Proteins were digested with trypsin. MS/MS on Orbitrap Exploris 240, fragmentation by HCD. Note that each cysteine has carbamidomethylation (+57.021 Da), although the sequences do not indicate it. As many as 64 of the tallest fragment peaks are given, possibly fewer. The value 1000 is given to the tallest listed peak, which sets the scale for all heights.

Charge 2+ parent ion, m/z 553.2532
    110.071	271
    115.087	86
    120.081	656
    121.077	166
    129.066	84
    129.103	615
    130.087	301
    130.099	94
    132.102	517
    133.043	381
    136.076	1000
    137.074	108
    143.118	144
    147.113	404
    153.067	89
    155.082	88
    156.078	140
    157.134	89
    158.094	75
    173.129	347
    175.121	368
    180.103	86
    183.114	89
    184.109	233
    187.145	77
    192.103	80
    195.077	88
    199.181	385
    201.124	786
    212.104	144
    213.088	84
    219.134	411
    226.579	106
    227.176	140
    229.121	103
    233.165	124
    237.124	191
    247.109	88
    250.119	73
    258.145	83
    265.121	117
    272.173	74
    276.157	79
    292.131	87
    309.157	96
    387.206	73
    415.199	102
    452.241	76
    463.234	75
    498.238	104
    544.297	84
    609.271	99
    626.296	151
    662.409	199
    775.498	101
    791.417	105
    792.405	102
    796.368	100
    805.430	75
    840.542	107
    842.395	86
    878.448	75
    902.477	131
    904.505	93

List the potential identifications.
1. NPPPGYTCSI 99%

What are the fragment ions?
y1 132.102
immonium C(cam) 133.043
immonium Y 136.076
a2 184.109
b2-NH3 195.077
y2-H2O 201.124
b2 212.104
y2 219.134
b3-NH3 292.131
b3 309.157
int PPGY 415.199
b5 463.234
b6-NH3 609.271
b6 626.296

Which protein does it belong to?
Bifunctional inhibitor/plant lipid transfer protein/seed storage helical domain-containing protein (AN1_LOCUS7698, A0A654ESF6), residues 282 to 291 (not unique: other genes encoding it, 3).

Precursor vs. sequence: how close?
The expected m/z is 553.2528, making the error +0.8 ppm.

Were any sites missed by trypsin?
No.

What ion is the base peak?
The ion observed at m/z 136.076 is immonium Y. It represents the immonium ion of tyrosine.